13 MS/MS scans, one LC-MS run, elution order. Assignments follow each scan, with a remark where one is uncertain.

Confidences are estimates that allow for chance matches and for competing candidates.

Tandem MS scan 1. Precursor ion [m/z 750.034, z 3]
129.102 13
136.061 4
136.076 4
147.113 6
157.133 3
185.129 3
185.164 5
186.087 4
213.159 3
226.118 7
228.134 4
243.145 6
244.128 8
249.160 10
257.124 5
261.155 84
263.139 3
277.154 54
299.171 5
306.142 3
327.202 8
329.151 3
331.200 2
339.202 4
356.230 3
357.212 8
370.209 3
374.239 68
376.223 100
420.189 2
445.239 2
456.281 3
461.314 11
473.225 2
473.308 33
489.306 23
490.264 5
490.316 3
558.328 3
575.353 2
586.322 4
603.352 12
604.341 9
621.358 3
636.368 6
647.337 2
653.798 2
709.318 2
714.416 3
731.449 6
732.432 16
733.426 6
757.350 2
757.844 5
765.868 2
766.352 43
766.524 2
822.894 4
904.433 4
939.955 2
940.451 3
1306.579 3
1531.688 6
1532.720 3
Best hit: LANAAYIPQN[Deamidated]DNTNKTDQQK
Est. probability: 0.30
Lower-ranked matches: LANAAYIPQNDNTN[Deamidated]KTDQQK [0.25]; LANAAYIPQNDN[Deamidated]TNKTDQQK [0.20]; LANAAYIPQNDNTNKTDQQ[Deamidated]K [0.05]
These differ only in where the modification sits.
Annotation for the leading candidate:
129.10 y1-H2O+
136.08 imm(Y)
147.11 y1+
157.13 a2+
185.13 b2+
299.17 b3+
370.21 b4+
653.80 y11++
709.32 y12-NH3++
757.35 y13-H2O++
757.84 y13-NH3++
766.35 y13++
822.89 y14++
904.43 y15++
1306.58 y11+
1531.69 y13+

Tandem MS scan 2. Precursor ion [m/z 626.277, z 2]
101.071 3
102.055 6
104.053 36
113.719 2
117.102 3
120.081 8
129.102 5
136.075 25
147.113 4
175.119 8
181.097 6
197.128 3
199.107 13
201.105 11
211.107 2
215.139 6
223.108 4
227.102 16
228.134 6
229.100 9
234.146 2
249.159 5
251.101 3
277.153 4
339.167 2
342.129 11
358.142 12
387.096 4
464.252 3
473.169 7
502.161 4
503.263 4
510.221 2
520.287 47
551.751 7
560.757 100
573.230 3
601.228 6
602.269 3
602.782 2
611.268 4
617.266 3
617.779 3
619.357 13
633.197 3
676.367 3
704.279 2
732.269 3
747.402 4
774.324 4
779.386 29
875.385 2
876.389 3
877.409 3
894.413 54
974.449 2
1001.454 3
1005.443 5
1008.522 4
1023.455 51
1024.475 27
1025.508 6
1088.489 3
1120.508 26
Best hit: YSNLYFN[Deamidated]DSK
Est. probability: 0.55
Lower-ranked matches: nothing close
Annotation:
120.08 imm(F)
129.10 y1-H2O+
136.08 imm(Y)
147.11 y1+
223.11 a2+
234.15 y2+
251.10 b2+
611.27 y5+
617.27 prec-H2O++
774.32 y6+
1001.45 y8+
1088.49 y9+

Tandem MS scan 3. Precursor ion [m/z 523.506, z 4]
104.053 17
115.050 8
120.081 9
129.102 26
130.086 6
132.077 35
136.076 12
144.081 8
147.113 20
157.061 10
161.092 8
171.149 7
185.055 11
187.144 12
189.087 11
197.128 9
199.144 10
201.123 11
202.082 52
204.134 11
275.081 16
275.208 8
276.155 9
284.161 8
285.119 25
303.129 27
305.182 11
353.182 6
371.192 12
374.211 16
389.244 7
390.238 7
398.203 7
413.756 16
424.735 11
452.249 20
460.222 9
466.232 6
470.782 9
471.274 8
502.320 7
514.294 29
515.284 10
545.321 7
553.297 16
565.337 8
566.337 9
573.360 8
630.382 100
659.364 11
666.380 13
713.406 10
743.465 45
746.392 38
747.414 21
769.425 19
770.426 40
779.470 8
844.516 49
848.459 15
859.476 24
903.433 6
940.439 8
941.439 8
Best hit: MEC[Carbamidomethyl]EMEKPYILIYDKK isolated at M+1
Est. probability: 0.90
Lower-ranked matches: nothing close
Annotation:
104.05 imm(M)
129.10 y1-H2O+
130.09 y1-NH3+
136.08 imm(Y)
147.11 y1+
275.21 y2+
390.24 y3+
553.30 y4+
666.38 y5+
779.47 y6+

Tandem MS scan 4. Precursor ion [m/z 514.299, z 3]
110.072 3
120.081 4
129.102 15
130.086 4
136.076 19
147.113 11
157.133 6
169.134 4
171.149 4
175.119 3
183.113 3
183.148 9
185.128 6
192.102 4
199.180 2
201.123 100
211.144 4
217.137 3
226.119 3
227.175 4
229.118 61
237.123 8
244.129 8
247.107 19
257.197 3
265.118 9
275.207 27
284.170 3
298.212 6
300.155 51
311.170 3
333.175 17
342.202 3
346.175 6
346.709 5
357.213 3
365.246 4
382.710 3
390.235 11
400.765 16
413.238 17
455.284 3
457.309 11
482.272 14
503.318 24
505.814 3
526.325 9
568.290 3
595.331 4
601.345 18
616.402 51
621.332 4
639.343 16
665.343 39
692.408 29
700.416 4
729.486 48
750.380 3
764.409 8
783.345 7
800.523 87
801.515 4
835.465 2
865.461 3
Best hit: AT[Dehydrated]GAIVSGPIPLPTHK
Est. probability: 0.15
Lower-ranked matches: ATGAIVS[Dehydrated]GPIPLPTHK [0.15]
These differ only in where the modification sits.
Annotation for the leading candidate:
110.07 imm(H)
129.10 y1-H2O+
130.09 y1-NH3+
147.11 y1+
284.17 y2+
346.71 y6++
482.27 y4+
621.33 b8-H2O+
639.34 b8+
692.41 y6+

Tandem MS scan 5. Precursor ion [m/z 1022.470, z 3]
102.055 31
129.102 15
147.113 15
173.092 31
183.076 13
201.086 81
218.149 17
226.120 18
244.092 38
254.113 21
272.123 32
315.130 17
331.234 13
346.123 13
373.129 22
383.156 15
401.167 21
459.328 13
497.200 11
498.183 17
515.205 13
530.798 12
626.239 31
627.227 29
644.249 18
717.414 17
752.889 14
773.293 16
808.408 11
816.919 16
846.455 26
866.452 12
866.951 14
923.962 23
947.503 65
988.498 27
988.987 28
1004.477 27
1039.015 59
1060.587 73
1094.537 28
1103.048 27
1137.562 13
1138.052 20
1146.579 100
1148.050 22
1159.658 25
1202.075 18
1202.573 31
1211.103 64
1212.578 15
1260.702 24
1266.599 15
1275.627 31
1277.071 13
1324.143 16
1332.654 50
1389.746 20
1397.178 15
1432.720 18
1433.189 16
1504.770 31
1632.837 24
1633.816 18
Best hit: EAAENEESQTEDVQDETVLTEEEKLAK isolated at M+1
Est. probability: 0.98
Lower-ranked matches: nothing close
Annotation:
102.06 a1+
129.10 y1-H2O+
147.11 y1+
173.09 a2+
183.08 b2-H2O+
201.09 b2+
218.15 y2+
244.09 int. EN
254.11 b3-H2O+
272.12 b3+
315.13 int. AEN
331.23 y3+
346.12 int. EES
383.16 b4-H2O+
401.17 b4+
459.33 y4+
497.20 b5-H2O+
498.18 b5-NH3+
515.21 b5+
530.80 y9++
626.24 b6-H2O+
627.23 b6-NH3+
644.25 b6+
717.41 y6+
752.89 y13++
773.29 b7+
808.41 y14-NH3++
816.92 y14++
846.46 y7+
866.45 y15++
866.95 y15++ 13C
923.96 y16++
947.50 y8+
1039.02 y18++
1060.59 y9+
1094.54 y19-NH3++
1103.05 y19++
1137.56 y20-H2O++
1138.05 y20-NH3++
1159.66 y10+
1202.08 y21-H2O++
1202.57 y21-NH3++
1260.70 y11+
1266.60 y22-H2O++
1389.75 y12+
1504.77 y13+
1632.84 y14+

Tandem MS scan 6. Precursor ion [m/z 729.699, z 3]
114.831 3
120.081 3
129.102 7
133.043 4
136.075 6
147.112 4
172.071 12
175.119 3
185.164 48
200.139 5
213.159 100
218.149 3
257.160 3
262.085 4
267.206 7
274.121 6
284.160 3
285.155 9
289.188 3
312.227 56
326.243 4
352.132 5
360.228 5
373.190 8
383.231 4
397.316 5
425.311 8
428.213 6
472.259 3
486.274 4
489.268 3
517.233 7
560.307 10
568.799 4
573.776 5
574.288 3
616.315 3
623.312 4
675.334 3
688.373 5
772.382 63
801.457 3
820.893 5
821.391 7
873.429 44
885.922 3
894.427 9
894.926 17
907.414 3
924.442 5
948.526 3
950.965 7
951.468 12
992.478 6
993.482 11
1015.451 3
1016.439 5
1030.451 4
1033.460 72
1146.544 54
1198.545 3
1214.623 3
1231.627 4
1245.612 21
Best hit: GNILFSSHDHEFIQTVANR isolated at M+2
Est. probability: 0.90
Lower-ranked matches: nothing close
Annotation:
120.08 imm(F)
172.07 b2+
175.12 y1+
257.16 a3+
285.16 b3+
688.37 y6+
801.46 y7+
820.89 y14++
821.39 y14++ 13C
894.43 y15++
894.93 y15++ 13C
948.53 y8+
950.97 y16++
951.47 y16++ 13C
1214.62 y10+

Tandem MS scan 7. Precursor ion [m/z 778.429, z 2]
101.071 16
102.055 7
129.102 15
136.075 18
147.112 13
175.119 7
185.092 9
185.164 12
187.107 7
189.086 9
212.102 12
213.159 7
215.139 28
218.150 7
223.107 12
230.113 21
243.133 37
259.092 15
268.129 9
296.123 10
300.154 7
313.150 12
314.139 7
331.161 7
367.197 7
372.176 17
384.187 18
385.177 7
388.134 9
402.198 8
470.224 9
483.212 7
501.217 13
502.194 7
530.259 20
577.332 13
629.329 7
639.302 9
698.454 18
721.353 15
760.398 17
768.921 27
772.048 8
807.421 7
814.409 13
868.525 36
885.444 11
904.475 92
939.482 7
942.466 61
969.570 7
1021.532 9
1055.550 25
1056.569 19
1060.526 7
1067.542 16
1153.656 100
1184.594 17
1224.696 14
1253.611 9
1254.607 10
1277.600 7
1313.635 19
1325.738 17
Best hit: QTTAPSTPEILLQR isolated at M+1
Est. probability: 0.90
Lower-ranked matches: nothing close
Annotation:
101.07 a1+
102.06 imm(E)
175.12 y1+
212.10 b2-H2O+
230.11 b2+
313.15 b3-H2O+
331.16 b3+
384.19 b4-H2O+
402.20 b4+
577.33 y10++
768.92 prec-H2O++
868.53 y7+
969.57 y8+
1153.66 y10+
1224.70 y11+
1325.74 y12+

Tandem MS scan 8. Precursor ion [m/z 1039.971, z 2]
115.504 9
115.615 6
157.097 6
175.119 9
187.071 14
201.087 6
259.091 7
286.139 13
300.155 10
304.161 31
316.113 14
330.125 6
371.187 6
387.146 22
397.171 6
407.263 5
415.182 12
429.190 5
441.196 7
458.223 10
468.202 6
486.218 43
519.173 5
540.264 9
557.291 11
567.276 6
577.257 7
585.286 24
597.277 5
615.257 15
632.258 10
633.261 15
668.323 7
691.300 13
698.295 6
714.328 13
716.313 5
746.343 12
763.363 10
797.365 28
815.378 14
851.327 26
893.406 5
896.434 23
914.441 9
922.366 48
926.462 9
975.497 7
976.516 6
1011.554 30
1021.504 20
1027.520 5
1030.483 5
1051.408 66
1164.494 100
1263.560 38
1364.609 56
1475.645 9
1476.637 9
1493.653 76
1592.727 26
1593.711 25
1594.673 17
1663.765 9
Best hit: VGEEAVETVIEAC[Carbamidomethyl]NGTDER isolated at M+1
Est. probability: 0.99
Lower-ranked matches: nothing close
Annotation:
157.10 b2+
175.12 y1+
187.07 int. GE
201.09 int. EA
259.09 int. EE
286.14 b3+
300.16 int. EAV
304.16 y2+
316.11 int. GEE
397.17 b4-H2O+
415.18 b4+
458.22 a5+
486.22 b5+
557.29 a6+
567.28 b6-H2O+
577.26 y5+
585.29 b6+
691.30 y6+
714.33 b7+
797.37 b8-H2O+
815.38 b8+
851.33 y7+
896.43 b9-H2O+
914.44 b9+
922.37 y8+
1027.52 b10+
1051.41 y9+
1164.49 y10+
1263.56 y11+
1364.61 y12+
1475.65 y13-H2O+
1476.64 y13-NH3+
1493.65 y13+
1592.73 y14+
1663.77 y15+

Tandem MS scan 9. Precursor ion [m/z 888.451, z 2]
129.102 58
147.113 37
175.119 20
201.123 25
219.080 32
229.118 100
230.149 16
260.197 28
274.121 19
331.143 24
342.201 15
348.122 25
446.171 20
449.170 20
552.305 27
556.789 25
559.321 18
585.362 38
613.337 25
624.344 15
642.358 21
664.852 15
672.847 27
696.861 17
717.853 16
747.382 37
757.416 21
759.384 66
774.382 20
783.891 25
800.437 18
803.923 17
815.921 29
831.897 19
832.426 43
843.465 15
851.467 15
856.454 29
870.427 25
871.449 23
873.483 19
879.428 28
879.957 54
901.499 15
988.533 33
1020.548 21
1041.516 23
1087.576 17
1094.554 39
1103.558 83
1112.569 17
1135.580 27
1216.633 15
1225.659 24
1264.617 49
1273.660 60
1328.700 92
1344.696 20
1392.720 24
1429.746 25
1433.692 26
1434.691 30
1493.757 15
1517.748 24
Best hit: VEIC[Carbamidomethyl]GIDSTTNPIEVK isolated at M+1
Est. probability: 0.99
Lower-ranked matches: nothing close
Annotation:
129.10 y1-H2O+
147.11 y1+
201.12 a2+
229.12 b2+
331.14 int. IC[Carbamidomethyl]G
342.20 b3+
446.17 int. C[Carbamidomethyl]GID
585.36 y5+
879.43 prec-NH3++
901.50 y8+
988.53 y9+
1103.56 y10+
1216.63 y11+
1273.66 y12+
1433.69 y13+
1434.69 y13+ 13C

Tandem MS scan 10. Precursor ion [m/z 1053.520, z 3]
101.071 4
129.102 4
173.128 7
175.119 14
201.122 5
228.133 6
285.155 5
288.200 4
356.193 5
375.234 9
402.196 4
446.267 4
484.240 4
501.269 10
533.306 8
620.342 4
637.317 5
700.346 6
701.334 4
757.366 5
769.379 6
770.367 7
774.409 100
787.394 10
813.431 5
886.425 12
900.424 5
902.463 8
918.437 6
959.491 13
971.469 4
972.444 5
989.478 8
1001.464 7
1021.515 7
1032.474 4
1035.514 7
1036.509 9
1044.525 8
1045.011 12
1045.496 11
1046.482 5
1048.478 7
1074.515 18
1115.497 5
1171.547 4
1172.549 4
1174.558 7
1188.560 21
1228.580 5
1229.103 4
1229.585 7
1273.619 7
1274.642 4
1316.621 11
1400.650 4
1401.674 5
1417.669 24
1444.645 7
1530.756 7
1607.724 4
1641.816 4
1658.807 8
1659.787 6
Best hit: TVSNVTNAMAGQVAGVQITQNN[Deamidated]GQPGSSASIR
Est. probability: 0.99
Lower-ranked matches: nothing close
Annotation:
101.07 imm(Q)
173.13 a2+
175.12 y1+
201.12 b2+
228.13 int. QV
285.16 int. GQV
288.20 y2+
356.19 int. AGQV
375.23 y3+
402.20 b4+
446.27 y4+
484.24 b5-NH3+
501.27 b5+
533.31 y5+
620.34 y6+
757.37 y15-NH3++
769.38 b8-H2O+
770.37 b8-NH3+
774.41 y8+
787.39 b8+
900.42 b9-H2O+
902.46 y9+
918.44 b9+
959.49 y10+
971.47 b10-H2O+
972.44 b10-NH3+
989.48 b10+
1046.48 b11+
1074.52 y11+
1171.55 y12-NH3+
1172.55 y12-NH3+ 13C
1174.56 b12+
1188.56 y12+
1273.62 b13+
1316.62 y13+
1400.65 y14-NH3+
1401.67 b15+
1417.67 y14+
1530.76 y15+
1658.81 y16+

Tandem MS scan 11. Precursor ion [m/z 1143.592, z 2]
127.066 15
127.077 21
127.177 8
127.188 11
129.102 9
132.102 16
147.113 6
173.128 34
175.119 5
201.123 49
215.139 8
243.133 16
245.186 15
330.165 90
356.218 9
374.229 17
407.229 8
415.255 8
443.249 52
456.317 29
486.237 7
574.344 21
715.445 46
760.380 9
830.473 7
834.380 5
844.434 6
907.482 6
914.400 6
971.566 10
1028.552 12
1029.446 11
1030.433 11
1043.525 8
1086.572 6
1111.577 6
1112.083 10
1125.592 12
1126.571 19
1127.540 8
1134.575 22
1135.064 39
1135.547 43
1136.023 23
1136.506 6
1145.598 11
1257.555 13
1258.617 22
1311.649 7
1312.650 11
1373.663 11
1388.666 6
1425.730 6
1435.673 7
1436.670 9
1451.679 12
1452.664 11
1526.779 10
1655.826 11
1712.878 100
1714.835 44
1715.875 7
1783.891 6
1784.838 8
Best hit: STVNTKETIEFEGETYPLVK isolated at M+1
Est. probability: 0.30
Lower-ranked matches: nothing close
Annotation:
129.10 y1-H2O+
147.11 y1+
456.32 y4+
760.38 b7+
1134.58 prec-NH3++
1311.65 y11+
1312.65 y11+ 13C
1436.67 b13+

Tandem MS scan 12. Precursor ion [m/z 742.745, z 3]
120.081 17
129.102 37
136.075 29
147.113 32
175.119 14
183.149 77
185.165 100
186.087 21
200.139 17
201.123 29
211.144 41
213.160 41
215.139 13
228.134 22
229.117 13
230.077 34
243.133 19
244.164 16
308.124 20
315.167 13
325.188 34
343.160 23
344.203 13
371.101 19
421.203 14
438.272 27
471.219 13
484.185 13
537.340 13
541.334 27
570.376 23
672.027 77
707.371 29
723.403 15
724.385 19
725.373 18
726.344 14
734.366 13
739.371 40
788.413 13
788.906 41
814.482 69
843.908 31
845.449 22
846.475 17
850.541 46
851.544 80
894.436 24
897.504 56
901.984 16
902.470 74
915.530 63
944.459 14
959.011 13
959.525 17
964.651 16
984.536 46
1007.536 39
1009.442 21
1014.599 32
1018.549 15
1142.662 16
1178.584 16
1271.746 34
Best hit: LVPINLVADIC[Carbamidomethyl]GN[Deamidated]GKNVTTVK
Est. probability: 0.60
Lower-ranked matches: LVPINLVADIC[Carbamidomethyl]GNGKN[Deamidated]VTTVK [0.20]
These differ only in where the modification sits.
Annotation for the leading candidate:
129.10 y1-H2O+
147.11 y1+
185.17 a2+
213.16 b2+
230.08 int. GN[Deamidated]G
315.17 int. NVT
325.19 int. PIN
438.27 int. PINL
537.34 b5+
672.03 y19+++
739.37 y14++
788.91 y15++
845.45 y16++
902.47 y17++
959.01 y18++
1007.54 y19++
1018.55 y10+
1178.58 y11+

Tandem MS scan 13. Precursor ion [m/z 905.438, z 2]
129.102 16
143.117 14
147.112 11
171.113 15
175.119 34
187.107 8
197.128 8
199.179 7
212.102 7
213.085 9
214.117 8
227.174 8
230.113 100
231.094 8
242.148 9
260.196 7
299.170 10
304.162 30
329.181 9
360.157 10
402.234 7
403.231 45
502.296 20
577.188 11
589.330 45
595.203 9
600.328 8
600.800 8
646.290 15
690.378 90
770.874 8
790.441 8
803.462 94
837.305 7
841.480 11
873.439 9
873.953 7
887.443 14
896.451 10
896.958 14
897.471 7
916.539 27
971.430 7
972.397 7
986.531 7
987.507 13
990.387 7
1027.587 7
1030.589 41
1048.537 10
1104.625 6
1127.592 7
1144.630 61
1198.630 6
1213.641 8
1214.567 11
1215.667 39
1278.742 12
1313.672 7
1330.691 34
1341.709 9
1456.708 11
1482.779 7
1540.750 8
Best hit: GIC[Trioxidation]GTDANNLLTSVVER
Est. probability: 0.45
Lower-ranked matches: GLC[Trioxidation]GTDANNLLTSVVER [0.45]
The I/L forms fit the peaks equally well.
Annotation for the leading candidate:
143.12 a2+
171.11 b2+
175.12 y1+
187.11 int. SV
199.18 int. LL-CO
227.17 int. LL
304.16 y2+
403.23 y3+
502.30 y4+
577.19 b6-H2O+
589.33 y5+
595.20 b6+
690.38 y6+
803.46 y7+
916.54 y8+
990.39 b10-NH3+
1030.59 y9+
1144.63 y10+
1215.67 y11+
1313.67 y12-NH3+
1330.69 y12+

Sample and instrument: Digestion: trypsin. The measurements used Orbitrap Exploris 480 as the mass spectrometer and HCD for fragmentation.